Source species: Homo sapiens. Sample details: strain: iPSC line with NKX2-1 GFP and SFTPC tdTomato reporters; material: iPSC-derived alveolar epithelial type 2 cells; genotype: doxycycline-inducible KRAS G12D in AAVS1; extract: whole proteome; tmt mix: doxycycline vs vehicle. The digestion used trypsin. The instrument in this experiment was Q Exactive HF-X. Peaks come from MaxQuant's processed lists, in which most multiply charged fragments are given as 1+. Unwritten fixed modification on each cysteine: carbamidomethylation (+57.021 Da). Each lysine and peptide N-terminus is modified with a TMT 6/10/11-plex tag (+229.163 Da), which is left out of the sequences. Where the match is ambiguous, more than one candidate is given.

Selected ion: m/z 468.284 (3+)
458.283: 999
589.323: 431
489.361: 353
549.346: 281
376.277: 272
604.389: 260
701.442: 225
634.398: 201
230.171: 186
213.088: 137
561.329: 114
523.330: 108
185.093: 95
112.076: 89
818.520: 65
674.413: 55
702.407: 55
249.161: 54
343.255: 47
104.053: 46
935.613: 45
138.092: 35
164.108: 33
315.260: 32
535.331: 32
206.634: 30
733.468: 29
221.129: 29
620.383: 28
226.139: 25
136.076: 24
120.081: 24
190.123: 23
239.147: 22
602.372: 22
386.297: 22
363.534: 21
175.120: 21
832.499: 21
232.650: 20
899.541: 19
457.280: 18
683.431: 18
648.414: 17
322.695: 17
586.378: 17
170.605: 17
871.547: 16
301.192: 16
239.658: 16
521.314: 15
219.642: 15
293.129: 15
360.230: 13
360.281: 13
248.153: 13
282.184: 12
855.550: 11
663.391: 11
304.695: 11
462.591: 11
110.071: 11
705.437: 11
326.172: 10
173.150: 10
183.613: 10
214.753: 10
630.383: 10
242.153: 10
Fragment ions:
imm(M) 104.053
internal PD-CO 185.093
internal PD 213.088
cleaved tag 230.171
a1 315.260
internal IPD 326.172
b1 343.255
y1 376.277
b2 458.283
y2 489.361
a3 561.329
y3-H2O 586.378
b3 589.323
y3 604.389
a4 674.413
y4-H2O 683.431
y4 701.442
b4 702.407
Suggested sequence: LDMIPDLK
Assignment confidence: 99%
Formula: C58[13C]8H113N11[15N]2O17S
Monoisotopic mass: 1401.8307 Da
Share of listed intensity explained: 67%
Cleavages seen: 7 of 7
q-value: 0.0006
Organism: Homo sapiens